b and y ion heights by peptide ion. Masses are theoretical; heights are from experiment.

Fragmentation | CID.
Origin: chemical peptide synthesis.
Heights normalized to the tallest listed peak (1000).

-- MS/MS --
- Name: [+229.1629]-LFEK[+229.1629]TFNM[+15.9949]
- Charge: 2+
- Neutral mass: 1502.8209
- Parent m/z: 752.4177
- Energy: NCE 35
Peak | m/e | abundance | Annotation
:-: | :-: | :-: | :-:
1 | 280.096 | 20 | y2
2 | 343.254 | 180 | b1
3 | 488.815 | 130 | b4++
4 | 490.323 | 80 | b2
5 | 507.760 | 10 | y6++
6 | 528.212 | 20 | y4
7 | 539.339 | 180 | b5++
8 | 612.873 | 370 | b6++
9 | 619.365 | 260 | b3
10 | 669.895 | 1000 | b7++
11 | 885.470 | 110 | y5
12 | 976.623 | 60 | b4
13 | 1014.513 | 60 | y6
14 | 1077.671 | 40 | b5
15 | 1161.581 | 130 | y7
16 | 1224.739 | 50 | b6
17 | 1338.782 | 10 | b7

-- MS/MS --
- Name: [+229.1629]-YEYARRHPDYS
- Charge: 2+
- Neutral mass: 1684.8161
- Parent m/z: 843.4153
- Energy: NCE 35
Peak | m/e | abundance | Annotation
:-: | :-: | :-: | :-:
1 | 393.234 | 10 | b1
2 | 522.276 | 40 | b2
3 | 534.793 | 10 | b6++
4 | 582.781 | 20 | y9++
5 | 603.323 | 40 | b7++
6 | 618.252 | 20 | y5
7 | 651.849 | 20 | b8++
8 | 685.339 | 10 | b3
9 | 709.362 | 1000 | b9++
10 | 756.377 | 30 | b4
11 | 774.353 | 20 | y6
12 | 790.894 | 100 | b10++
13 | 912.478 | 20 | b5
14 | 1068.579 | 40 | b6
15 | 1164.554 | 10 | y9

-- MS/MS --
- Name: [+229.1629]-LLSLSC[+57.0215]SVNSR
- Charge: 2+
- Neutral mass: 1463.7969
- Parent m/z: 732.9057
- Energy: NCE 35
Peak | m/e | abundance | Annotation
:-: | :-: | :-: | :-:
1 | 262.151 | 43 | y2
2 | 343.254 | 652 | b1
3 | 376.194 | 217 | y3
4 | 456.338 | 522 | b2
5 | 475.262 | 130 | y4
6 | 543.370 | 304 | b3
7 | 561.782 | 261 | y10++
8 | 562.294 | 174 | y5
9 | 656.454 | 261 | b4
10 | 722.325 | 130 | y6
11 | 743.486 | 130 | b5
12 | 809.357 | 435 | y7
13 | 903.517 | 130 | b6
14 | 922.441 | 217 | y8
15 | 990.549 | 130 | b7
16 | 1009.473 | 739 | y9
17 | 1089.618 | 217 | b8
18 | 1122.557 | 1000 | y10
19 | 1203.661 | 87 | b9
20 | 1290.693 | 174 | b10

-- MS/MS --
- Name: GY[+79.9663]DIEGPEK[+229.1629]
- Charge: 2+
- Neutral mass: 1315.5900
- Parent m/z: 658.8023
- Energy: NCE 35
Peak | m/e | abundance | Annotation
:-: | :-: | :-: | :-:
1 | 301.058 | 90 | b2
2 | 330.200 | 20 | y4++
3 | 376.276 | 840 | y1
4 | 394.721 | 10 | y5++
5 | 416.085 | 930 | b3
6 | 451.263 | 10 | y6++
7 | 505.318 | 120 | y2
8 | 508.777 | 40 | y7++
9 | 529.169 | 350 | b4
10 | 602.371 | 770 | y3
11 | 630.292 | 330 | y8++
12 | 715.233 | 220 | b6
13 | 788.435 | 1000 | y5
14 | 812.286 | 40 | b7
15 | 901.519 | 120 | y6
16 | 941.329 | 140 | b8
17 | 1016.546 | 40 | y7

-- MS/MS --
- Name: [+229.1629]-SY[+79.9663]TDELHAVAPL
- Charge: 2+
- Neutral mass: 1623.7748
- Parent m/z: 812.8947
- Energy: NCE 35
Peak | m/e | abundance | Annotation
:-: | :-: | :-: | :-:
1 | 578.250 | 130 | b7++
2 | 607.356 | 10 | y6
3 | 613.768 | 180 | b8++
4 | 654.797 | 30 | y11++
5 | 663.302 | 320 | b9++
6 | 698.821 | 1000 | b10++
7 | 747.347 | 30 | b11++
8 | 776.307 | 40 | b4
9 | 905.349 | 20 | b5
10 | 1018.433 | 40 | b6
11 | 1155.492 | 20 | b7
12 | 1325.598 | 30 | b9
13 | 1396.635 | 30 | b10

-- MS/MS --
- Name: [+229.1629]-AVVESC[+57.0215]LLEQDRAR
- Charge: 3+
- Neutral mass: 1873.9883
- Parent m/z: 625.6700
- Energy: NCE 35
Peak | m/e | abundance | Annotation
:-: | :-: | :-: | :-:
1 | 201.632 | 1000 | y3++
2 | 246.156 | 140 | y2
3 | 301.207 | 250 | b1
4 | 323.175 | 410 | y5++
5 | 387.696 | 90 | y6++
6 | 400.276 | 400 | b2
7 | 402.257 | 350 | y3
8 | 444.238 | 130 | y7++
9 | 499.344 | 690 | b3
10 | 500.780 | 430 | y8++
11 | 517.284 | 50 | y4
12 | 580.796 | 190 | y9++
13 | 628.387 | 140 | b4
14 | 645.343 | 90 | y5
15 | 688.833 | 60 | y11++
16 | 715.419 | 270 | b5
17 | 738.367 | 340 | y12++
18 | 774.385 | 110 | y6
19 | 787.901 | 500 | y13++
20 | 815.427 | 890 | b12++
21 | 850.946 | 390 | b13++
22 | 875.449 | 500 | b6
23 | 887.469 | 60 | y7
24 | 988.534 | 410 | b7
25 | 1101.618 | 110 | b8
26 | 1230.660 | 190 | b9
27 | 1358.719 | 20 | b10
28 | 1376.659 | 20 | y11
29 | 1473.746 | 620 | b11
30 | 1475.727 | 120 | y12

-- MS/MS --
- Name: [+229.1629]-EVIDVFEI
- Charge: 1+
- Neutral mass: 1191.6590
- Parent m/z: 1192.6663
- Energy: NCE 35
Peak | m/e | abundance | Annotation
:-: | :-: | :-: | :-:
1 | 359.213 | 50 | b1
2 | 458.281 | 110 | b2
3 | 571.365 | 150 | b3
4 | 686.392 | 1000 | b4
5 | 785.461 | 610 | b5
6 | 932.529 | 550 | b6
7 | 1061.572 | 830 | b7

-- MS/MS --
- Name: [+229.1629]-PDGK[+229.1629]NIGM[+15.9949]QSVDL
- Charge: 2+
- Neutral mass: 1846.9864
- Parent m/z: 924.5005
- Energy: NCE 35
Peak | m/e | abundance | Annotation
:-: | :-: | :-: | :-:
1 | 442.250 | 529 | b2
2 | 542.332 | 59 | b6++
3 | 570.843 | 59 | b7++
4 | 644.360 | 59 | b8++
5 | 708.323 | 177 | y6
6 | 751.906 | 235 | b10++
7 | 801.440 | 353 | b11++
8 | 856.529 | 59 | b4
9 | 858.953 | 1000 | b12++
10 | 970.572 | 59 | b5
11 | 1083.656 | 118 | b6
12 | 1406.751 | 353 | y11

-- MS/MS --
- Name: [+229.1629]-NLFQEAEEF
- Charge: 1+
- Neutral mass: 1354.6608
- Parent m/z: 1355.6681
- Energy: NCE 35
Peak | m/e | abundance | Annotation
:-: | :-: | :-: | :-:
1 | 457.297 | 90 | b2
2 | 604.366 | 180 | b3
3 | 732.424 | 250 | b4
4 | 861.467 | 500 | b5
5 | 932.504 | 400 | b6
6 | 1061.547 | 710 | b7
7 | 1190.589 | 1000 | b8

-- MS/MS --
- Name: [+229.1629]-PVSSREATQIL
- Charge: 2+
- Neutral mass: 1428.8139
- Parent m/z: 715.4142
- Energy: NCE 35
Peak | m/e | abundance | Annotation
:-: | :-: | :-: | :-:
1 | 245.186 | 10 | y2
2 | 378.732 | 10 | b5++
3 | 426.291 | 60 | b2
4 | 443.253 | 50 | b6++
5 | 478.772 | 30 | b7++
6 | 502.772 | 20 | y9++
7 | 513.323 | 60 | b3
8 | 529.296 | 70 | b8++
9 | 593.325 | 1000 | b9++
10 | 600.355 | 200 | b4
11 | 649.867 | 700 | b10++
12 | 756.457 | 20 | b5
13 | 830.473 | 20 | y7
14 | 885.499 | 20 | b6
15 | 917.505 | 50 | y8
16 | 956.536 | 30 | b7
17 | 1004.537 | 80 | y9
18 | 1057.584 | 50 | b8
19 | 1103.605 | 30 | y10
20 | 1185.642 | 80 | b9

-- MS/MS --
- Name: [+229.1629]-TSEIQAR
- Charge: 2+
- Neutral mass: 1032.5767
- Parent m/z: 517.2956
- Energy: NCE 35
Peak | m/e | abundance | Annotation
:-: | :-: | :-: | :-:
1 | 175.119 | 276 | y1
2 | 246.156 | 69 | y2
3 | 331.218 | 138 | b1
4 | 374.215 | 69 | y3
5 | 418.250 | 121 | b2
6 | 487.299 | 879 | y4
7 | 547.292 | 1000 | b3
8 | 616.341 | 86 | y5
9 | 660.377 | 535 | b4
10 | 703.373 | 345 | y6
11 | 788.435 | 621 | b5
12 | 859.472 | 466 | b6